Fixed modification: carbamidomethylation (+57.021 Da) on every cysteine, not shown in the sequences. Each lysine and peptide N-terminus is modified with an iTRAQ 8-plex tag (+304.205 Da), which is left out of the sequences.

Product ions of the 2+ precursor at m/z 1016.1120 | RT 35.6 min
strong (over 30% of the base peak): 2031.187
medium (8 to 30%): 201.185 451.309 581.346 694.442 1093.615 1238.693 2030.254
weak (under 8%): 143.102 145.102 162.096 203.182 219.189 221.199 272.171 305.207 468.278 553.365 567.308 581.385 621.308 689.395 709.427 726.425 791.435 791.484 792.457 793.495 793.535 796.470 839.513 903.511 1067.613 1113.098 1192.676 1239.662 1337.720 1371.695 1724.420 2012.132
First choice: YLLVGNEVISSTK
Assignment confidence: 0.99
Mods: only the fixed ones
Theoretical neutral mass: 2030.1873 Da
Matched intensity: 48%
Bond coverage: 7 of 12
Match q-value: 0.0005
Fragment annotation: 726.425 is y4; 839.513 is y5; 1067.613 is y7; 1238.693 is y9; 468.278 is b1; 694.442 is b3; 1093.615 is b7; 1192.676 is b8; 553.365 is a2; 2031.187 is prec

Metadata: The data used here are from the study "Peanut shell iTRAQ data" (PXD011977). The sample derives from Arachis hypogaea. Sample conditions: run type: fraction series; material: shell; extract: high-pH reversed-phase peptide fraction; itraq channels: mixed treatment conditions. Digestion protease: trypsin. MS used: TripleTOF 5600.